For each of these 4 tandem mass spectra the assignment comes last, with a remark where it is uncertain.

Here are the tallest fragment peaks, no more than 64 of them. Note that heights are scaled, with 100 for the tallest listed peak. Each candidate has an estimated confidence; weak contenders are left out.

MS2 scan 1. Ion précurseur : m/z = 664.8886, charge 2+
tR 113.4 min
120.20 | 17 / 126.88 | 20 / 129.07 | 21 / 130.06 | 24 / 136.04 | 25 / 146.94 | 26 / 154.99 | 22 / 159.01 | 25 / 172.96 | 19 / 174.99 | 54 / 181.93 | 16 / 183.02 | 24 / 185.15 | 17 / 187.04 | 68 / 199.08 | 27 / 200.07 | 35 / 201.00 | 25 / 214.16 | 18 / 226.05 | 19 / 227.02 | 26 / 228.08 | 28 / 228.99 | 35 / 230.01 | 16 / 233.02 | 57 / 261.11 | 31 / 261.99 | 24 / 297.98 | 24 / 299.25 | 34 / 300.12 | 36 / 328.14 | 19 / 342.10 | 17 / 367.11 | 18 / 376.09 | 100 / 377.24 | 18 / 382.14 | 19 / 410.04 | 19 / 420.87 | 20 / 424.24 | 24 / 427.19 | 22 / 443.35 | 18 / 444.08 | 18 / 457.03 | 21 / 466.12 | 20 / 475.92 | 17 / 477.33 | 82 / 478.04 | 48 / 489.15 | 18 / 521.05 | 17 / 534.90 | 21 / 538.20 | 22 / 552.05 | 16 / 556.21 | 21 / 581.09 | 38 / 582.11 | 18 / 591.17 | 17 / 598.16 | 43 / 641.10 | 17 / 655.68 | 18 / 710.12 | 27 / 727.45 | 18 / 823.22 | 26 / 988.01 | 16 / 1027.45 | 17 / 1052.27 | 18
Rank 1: FLDLLEPLGRR
Match confidence: secure
Ions assigned: b3 376.09, y8^2+ 477.33, a2 233.02, y1 174.99, y5 598.16, y5^2+ 300.12, b2 261.11, y9^2+ 534.90, y7^2+ 420.87, b3 M+1 377.24, prec-18^2+ 655.68, b4 489.15, y6 727.45

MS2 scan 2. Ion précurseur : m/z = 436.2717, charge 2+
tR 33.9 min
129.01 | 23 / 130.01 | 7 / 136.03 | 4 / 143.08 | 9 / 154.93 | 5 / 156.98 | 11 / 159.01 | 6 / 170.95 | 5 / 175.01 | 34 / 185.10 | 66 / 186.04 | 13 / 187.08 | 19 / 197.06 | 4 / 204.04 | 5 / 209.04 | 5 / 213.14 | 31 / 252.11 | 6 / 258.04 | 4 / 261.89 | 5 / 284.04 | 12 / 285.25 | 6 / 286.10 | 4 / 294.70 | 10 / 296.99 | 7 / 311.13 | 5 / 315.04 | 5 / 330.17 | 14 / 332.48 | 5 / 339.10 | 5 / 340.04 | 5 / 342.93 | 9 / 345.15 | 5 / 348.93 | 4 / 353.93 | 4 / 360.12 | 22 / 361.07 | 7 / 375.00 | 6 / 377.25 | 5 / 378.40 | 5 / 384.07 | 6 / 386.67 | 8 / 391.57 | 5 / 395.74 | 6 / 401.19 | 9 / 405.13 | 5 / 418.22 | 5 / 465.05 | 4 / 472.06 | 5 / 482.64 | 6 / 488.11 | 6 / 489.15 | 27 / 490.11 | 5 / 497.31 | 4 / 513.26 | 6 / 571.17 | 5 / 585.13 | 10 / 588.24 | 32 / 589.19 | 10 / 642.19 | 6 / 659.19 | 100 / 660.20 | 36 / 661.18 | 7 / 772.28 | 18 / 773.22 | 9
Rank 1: VLAVEGKR
Match confidence: secure
Ions assigned: y6 659.19, a2 185.10, y6 M+1 660.20, y1 175.01, y5 588.24, b2 213.14, y4 489.15, y3 360.12, y7 772.28, y6^2+ 330.17, b3 284.04, y1-18 156.98, y5 M+1 589.19, y5^2+ 294.70, y7 M+1 773.22, y7^2+ 386.67, y3 M+1 361.07, y4 M+1 490.11, y5-17 571.17

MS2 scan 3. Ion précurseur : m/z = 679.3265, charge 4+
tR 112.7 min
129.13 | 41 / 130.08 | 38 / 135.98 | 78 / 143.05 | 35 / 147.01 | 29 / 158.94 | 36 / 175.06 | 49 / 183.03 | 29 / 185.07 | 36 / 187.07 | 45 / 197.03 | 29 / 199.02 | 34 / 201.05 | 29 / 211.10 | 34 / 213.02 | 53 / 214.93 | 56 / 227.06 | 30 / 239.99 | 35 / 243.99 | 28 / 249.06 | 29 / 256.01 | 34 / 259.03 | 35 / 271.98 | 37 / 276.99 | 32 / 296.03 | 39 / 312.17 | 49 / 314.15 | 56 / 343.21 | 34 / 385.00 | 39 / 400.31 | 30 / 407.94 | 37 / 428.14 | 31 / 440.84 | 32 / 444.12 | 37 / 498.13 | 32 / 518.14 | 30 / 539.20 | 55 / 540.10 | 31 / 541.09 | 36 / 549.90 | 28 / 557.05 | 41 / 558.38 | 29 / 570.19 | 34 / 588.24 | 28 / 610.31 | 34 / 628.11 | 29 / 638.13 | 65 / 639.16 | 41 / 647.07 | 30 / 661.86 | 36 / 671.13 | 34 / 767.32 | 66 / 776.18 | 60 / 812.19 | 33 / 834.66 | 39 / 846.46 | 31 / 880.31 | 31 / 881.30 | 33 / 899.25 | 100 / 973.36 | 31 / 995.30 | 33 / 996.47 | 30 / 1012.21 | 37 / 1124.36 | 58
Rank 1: EKWLAEM[Oxidation]EMPDTLEDLEVVQHR
Match confidence: uncertain
Next best: EKWLAEMEM[Oxidation]PDTLEDLEVVQHR (uncertain)
Ions assigned, assuming the first: y6 767.32, y5 638.13, y13^2+ 776.18, y9 1124.36, y4 539.20, y2 312.17, y1 175.06, b3 444.12, immonium W 158.94, y8 995.30, y7 880.31, b5 628.11

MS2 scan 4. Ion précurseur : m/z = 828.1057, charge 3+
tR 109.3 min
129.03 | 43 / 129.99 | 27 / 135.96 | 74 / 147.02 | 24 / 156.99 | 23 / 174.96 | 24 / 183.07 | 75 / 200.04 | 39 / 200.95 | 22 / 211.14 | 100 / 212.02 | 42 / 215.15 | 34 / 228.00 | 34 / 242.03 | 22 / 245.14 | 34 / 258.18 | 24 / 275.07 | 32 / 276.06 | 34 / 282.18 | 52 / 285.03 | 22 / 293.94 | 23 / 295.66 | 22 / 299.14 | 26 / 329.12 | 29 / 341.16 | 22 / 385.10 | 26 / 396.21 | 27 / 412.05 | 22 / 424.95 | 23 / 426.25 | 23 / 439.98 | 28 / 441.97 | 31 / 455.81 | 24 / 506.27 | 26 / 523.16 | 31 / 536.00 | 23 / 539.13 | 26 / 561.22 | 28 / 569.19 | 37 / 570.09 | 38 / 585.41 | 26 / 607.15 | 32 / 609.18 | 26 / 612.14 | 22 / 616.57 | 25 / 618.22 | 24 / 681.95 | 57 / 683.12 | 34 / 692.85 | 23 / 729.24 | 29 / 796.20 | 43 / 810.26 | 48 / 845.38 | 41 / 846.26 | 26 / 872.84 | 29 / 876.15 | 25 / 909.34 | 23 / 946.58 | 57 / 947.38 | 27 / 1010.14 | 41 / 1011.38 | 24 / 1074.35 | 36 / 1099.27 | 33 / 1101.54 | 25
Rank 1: LPLAQSADYGTNLQTVQLFM[Oxidation]KK
Match confidence: secure
Ions assigned: a2 183.07, immonium Y 135.96, y6 810.26, b8 796.20, y1-18 129.03, y4 569.19, b12-18^2+ 607.15, y2 275.07, b5 523.16, y1 147.02, y7 909.34, y4^2+ 285.03

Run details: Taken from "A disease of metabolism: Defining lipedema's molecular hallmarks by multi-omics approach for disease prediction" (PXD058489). Sample origin: Homo sapiens. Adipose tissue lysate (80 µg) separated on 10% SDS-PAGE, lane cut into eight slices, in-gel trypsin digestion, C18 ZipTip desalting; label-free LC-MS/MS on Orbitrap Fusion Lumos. Digested with trypsin. MS/MS acquired on Orbitrap Fusion Lumos. Expect fragment mass errors of up to 0.5 m/z.